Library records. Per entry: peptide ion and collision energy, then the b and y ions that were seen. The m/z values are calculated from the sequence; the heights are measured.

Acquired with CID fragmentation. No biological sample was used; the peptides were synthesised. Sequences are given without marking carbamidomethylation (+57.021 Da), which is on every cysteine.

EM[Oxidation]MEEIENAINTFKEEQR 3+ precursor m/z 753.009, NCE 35
277.085	5	b2+
281.135	1	y4++
303.178	2	y2+
345.182	1	y5++
408.126	2	b3+
418.717	2	y6++
432.220	2	y3+
469.241	5	y7++
526.262	18	y8++
537.168	2	b4+
561.263	2	y4+
582.804	7	y9++
618.323	13	y10++
675.344	36	y11++
689.358	5	y5+
739.865	81	y12++
779.295	3	b6+
796.407	100	y13++
836.426	2	y6+
860.929	59	y14++
908.338	3	b7+
913.403	1	b15++
925.450	70	y15++
937.474	2	y7+
977.924	2	b16++
1022.381	1	b8+
1051.517	2	y8+
1064.488	2	y17++
1093.418	1	b9+
1164.601	1	y9+
1206.502	1	b10+
1320.545	1	b11+
1349.681	1	y11+
1421.592	1	b12+

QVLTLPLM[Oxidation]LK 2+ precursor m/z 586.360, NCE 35
228.134	7	b2+
260.197	2	y2+
309.188	1	y5++
341.218	5	b3+
365.730	1	y6++
407.232	22	y3+
416.254	2	y7++
442.266	3	b4+
472.796	6	y8++
520.316	44	y4+
522.330	1	y9++
555.350	7	b5+
617.369	100	y5+
652.403	1	b6+
730.453	28	y6+
765.487	1	b7+
831.501	22	y7+
912.522	1	b8+
944.585	25	y8+
1025.606	1	b9+
1043.653	1	y9+

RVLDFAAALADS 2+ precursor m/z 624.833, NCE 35
221.077	6	y2+
256.177	2	b2+
292.114	9	y3+
369.261	3	b3+
387.219	7	b7++
405.198	17	y4+
422.737	22	b8++
476.235	12	y5+
479.279	100	b9++
484.288	5	b4+
514.798	97	b10++
547.272	7	y6+
572.311	65	b11++
618.309	1	y7+
631.356	4	b5+
702.393	14	b6+
765.378	2	y8+
773.430	26	b7+
844.468	68	b8+
880.405	1	y9+
957.552	57	b9+
993.489	1	y10+
1028.589	24	b10+
1143.616	1	b11+

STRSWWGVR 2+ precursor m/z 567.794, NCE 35
175.119	27	y1+
189.087	4	b2+
259.148	1	y4++
274.187	7	y2+
309.653	1	b5++
331.209	26	y3+
345.188	19	b3+
352.187	3	y5++
402.693	2	b6++
431.204	3	b7++
432.220	8	b4+
473.754	11	y7++
480.738	4	b8++
517.288	40	y4+
524.278	9	y8++
618.299	17	b5+
703.367	37	y5+
790.399	100	y6+
804.379	36	b6+
861.400	37	b7+
946.501	1	y7+
960.469	71	b8+

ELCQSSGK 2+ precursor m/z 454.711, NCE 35
147.113	9	y1+
204.134	38	y2+
243.134	14	b2+
253.632	1	y5++
291.166	30	y3+
333.647	80	y6++
378.198	100	y4+
390.189	5	y7++
403.165	14	b3+
506.257	65	y5+
531.223	26	b4+
618.255	10	b5+
666.288	30	y6+
705.287	3	b6+
762.309	5	b7+
779.372	2	y7+

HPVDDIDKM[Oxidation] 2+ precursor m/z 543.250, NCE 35
166.053	27	y1+
225.111	1	b4++
235.119	40	b2+
294.148	16	y2+
334.187	4	b3+
396.680	5	b7++
409.175	29	y3+
426.194	19	y7++
449.214	9	b4+
460.727	31	b8++
474.721	100	y8++
522.259	72	y4+
564.241	10	b5+
637.286	7	y5+
677.325	19	b6+
752.313	13	y6+
792.352	30	b7+
851.382	54	y7+
920.447	43	b8+
948.434	31	y8+

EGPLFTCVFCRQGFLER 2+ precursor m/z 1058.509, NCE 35
304.162	2	y2+
397.208	6	b4+
417.246	23	y3+
533.267	3	y8++
544.277	8	b5+
564.314	22	y4+
621.336	59	y5+
645.324	7	b6+
684.315	6	b11++
736.350	25	y11++
748.345	9	b12++
749.394	100	y6+
776.855	5	b13++
786.874	18	y12++
805.355	9	b7+
860.408	31	y13++
904.423	10	b8+
905.495	24	y7+
906.932	17	b15++
916.950	10	y14++
965.477	74	y15++
1051.492	47	b9+
1065.526	6	y8+
1211.522	2	b10+
1212.594	7	y9+
1311.663	8	y10+
1367.624	42	b11+
1471.693	3	y11+
1495.682	33	b12+
1552.703	13	b13+
1572.741	4	y12+
1699.772	11	b14+
1719.809	2	y13+
1812.856	25	b15+
1832.893	6	y14+
1941.899	95	b16+

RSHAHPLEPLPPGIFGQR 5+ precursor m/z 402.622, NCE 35
122.574	1	b2++
152.092	1	y2++
175.119	11	y1+
180.603	1	y3++
191.103	1	b3++
197.103	1	b5+++
229.454	1	b6+++
244.140	2	b2+
254.137	65	y4++
267.149	2	b7+++
295.151	2	b5++
303.178	5	y2+
310.163	10	b8+++
310.679	10	y5++
339.190	3	y6++
342.514	20	b9+++
343.678	3	b6++
360.199	39	y3+
380.209	15	b10+++
381.199	8	b3+
387.716	7	y7++
412.560	9	b11+++
436.243	61	y8++
444.911	7	b12+++
492.785	23	y9++
501.612	47	b14+++
507.267	45	y4+
513.267	40	b9++
519.956	1	y14+++
541.311	8	y10++
543.635	1	y15+++
550.635	1	b15+++
569.642	100	b16+++
569.809	100	b10++
589.295	2	b5+
589.321	2	y16+++
612.329	1	b17+++
618.332	3	y17+++
618.336	3	b11++
620.352	2	y5+
677.373	2	y6+
686.348	1	b6+
695.373	28	b13++
751.915	1	b14++
774.426	1	y7+
779.430	1	y14++
799.432	1	b7+
814.949	1	y15++
871.478	1	y8+
928.475	1	b8+

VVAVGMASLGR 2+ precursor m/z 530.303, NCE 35
175.119	7	y1+
199.144	25	b2+
232.140	10	y2+
252.150	2	y5++
270.181	45	b3+
345.224	13	y3+
346.181	2	y7++
369.250	33	b4+
395.716	10	y8++
426.271	12	b5+
431.234	24	y9++
432.257	31	y4+
480.768	5	y10++
503.294	27	y5+
557.312	20	b6+
628.349	21	b7+
634.334	21	y6+
691.356	100	y7+
715.381	7	b8+
790.424	29	y8+
828.465	9	b9+
861.461	71	y9+
885.486	8	b10+
960.530	1	y10+

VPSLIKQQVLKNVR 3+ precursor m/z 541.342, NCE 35
175.119	2	y1+
197.128	2	b2+
258.666	1	y4++
274.187	1	y2+
284.160	1	b3+
315.208	1	y5++
364.742	1	y6++
388.230	4	y3+
397.245	2	b4+
428.772	5	y7++
447.774	3	b8++
492.801	10	y8++
497.308	6	b9++
510.329	5	b5+
516.325	7	y4+
556.849	10	y9++
613.391	17	y10++
629.409	9	y5+
638.424	1	b6+
669.933	27	y11++
674.919	1	b12++
713.449	100	y12++
724.453	2	b13++
728.478	3	y6+
761.975	37	y13++
766.482	1	b7+
856.536	3	y7+
894.541	1	b8+
984.595	1	y8+
993.609	1	b9+
1106.693	1	b10+
1112.690	1	y9+
1225.774	1	y10+
1348.831	1	b12+

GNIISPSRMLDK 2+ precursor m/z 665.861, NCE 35
262.140	6	y2+
285.156	30	b3+
375.202	2	y6++
375.224	2	y3+
398.240	5	b4+
413.233	1	b8++
423.729	5	y7++
467.245	14	y8++
485.272	7	b5+
506.264	4	y4+
523.787	28	y9++
535.295	1	b10++
580.329	20	y10++
582.325	1	b6+
592.808	2	b11++
637.350	8	y11++
662.365	1	y5+
669.357	1	b7+
749.397	3	y6+
825.458	3	b8+
846.450	69	y7+
933.482	100	y8+
956.498	5	b9+
1046.566	34	y9+
1069.582	20	b10+
1159.650	1	y10+
1184.609	27	b11+

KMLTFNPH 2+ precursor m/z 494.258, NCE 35
156.077	17	y1+
253.130	36	y2+
257.624	1	y4++
260.143	11	b2+
308.148	2	y5++
311.175	1	b5++
364.690	1	y6++
367.172	8	y3+
368.197	3	b6++
373.227	14	b3+
416.723	2	b7++
430.210	5	y7++
474.274	12	b4+
514.241	33	y4+
615.289	55	y5+
621.343	16	b5+
728.373	92	y6+
735.386	22	b6+
832.439	17	b7+
859.413	100	y7+

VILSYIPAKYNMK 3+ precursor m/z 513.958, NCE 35
147.113	1	y1+
213.160	7	b2+
278.133	1	y4++
278.153	1	y2+
326.244	2	b3+
342.181	1	y5++
392.196	1	y3+
413.276	1	b4+
426.226	1	y7++
482.768	1	y8++
555.260	1	y4+
564.299	2	y9++
576.339	1	b5+
607.816	6	y10++
631.861	1	b11++
664.358	100	y11++
683.354	1	y5+
697.381	2	b12++
720.900	2	y12++
786.476	1	b7+
851.444	1	y7+
857.513	1	b8+
964.528	1	y8+